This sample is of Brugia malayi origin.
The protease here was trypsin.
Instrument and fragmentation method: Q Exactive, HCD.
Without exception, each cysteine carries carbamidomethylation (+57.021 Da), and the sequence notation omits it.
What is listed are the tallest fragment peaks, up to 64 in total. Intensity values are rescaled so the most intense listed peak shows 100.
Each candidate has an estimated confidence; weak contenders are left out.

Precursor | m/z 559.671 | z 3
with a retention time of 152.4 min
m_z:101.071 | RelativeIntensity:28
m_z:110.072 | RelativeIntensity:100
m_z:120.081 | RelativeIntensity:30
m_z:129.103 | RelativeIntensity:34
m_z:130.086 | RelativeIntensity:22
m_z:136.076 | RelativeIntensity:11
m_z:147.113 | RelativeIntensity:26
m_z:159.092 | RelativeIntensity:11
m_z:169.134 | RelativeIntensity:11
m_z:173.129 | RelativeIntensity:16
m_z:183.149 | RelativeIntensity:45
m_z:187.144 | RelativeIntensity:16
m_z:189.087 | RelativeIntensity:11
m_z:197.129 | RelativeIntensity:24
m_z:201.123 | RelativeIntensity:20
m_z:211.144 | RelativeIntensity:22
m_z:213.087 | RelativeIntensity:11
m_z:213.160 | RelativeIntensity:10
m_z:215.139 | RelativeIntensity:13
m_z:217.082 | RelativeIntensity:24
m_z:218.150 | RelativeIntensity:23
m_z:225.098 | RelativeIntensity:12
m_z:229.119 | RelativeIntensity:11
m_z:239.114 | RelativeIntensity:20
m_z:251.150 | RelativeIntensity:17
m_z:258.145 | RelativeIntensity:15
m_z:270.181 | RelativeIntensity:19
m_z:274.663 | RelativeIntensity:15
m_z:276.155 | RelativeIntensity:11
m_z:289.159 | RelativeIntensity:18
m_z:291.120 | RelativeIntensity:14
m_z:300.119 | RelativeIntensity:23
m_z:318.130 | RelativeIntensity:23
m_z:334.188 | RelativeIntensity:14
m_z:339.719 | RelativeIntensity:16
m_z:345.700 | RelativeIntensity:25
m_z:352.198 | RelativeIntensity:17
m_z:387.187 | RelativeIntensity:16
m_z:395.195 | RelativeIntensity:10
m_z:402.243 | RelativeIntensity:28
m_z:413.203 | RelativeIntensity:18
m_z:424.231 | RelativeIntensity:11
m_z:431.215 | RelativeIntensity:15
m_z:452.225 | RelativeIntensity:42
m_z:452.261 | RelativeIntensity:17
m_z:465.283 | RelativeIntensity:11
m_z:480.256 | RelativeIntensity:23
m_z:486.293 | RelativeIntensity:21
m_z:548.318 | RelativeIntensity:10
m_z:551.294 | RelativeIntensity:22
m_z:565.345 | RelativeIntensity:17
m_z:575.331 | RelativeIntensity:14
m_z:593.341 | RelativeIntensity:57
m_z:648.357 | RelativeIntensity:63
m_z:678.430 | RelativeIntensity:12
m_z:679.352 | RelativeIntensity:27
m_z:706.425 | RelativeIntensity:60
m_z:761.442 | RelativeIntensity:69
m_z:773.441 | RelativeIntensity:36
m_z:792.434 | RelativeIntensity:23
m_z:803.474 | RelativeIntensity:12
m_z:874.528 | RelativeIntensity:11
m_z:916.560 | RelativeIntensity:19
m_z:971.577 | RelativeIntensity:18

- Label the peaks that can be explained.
  147.113 [y1 +K], 218.150 [y2 +A], 648.357 [y6], 761.442 [y7 +L], 874.528 [y8 +I], 971.577 [y9 +P], 486.293 [y9++], 480.256 [b5], 593.341 [b6 +L], 706.425 [b7 +I], 803.474 [b8 +P], 402.243 [b8++], 916.560 [b9 +I], 129.103 [y1-H2O], 130.086 [y1-NH3], 201.123 [y2-NH3], 575.331 [b6-H2O], 101.071 [a2], 452.261 [a5], 565.345 [a6], 678.430 [a7], 183.149 [int. IP-CO], 187.144 [int. LT-CO], 189.087 [int. SE-CO], 197.129 [int. LT-H2O], 211.144 [int. IP], 215.139 [int. LT], 217.082 [int. SE], 239.114 [int. TH], 251.150 [int. HL], 300.119 [int. SET-H2O], 318.130 [int. SET], 334.188 [int. LTH-H2O], 352.198 [int. LTH], 431.215 [int. LSET], 465.283 [int. LTHL], 110.072 [immonium H]

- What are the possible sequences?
  GALTHLIPILSETLAK
Chance of being right: 99%

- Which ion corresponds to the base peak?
  The ion immonium H gives the peak at m/z 110.072; it corresponds to the immonium ion of histidine.

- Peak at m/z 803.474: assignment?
  Peak at m/z 803.474, assigned b8: the first 8 residues (GALTHLIP), charge 1+.

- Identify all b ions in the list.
  b5, b6, b7, b8 and b9.

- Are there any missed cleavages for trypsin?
  None present.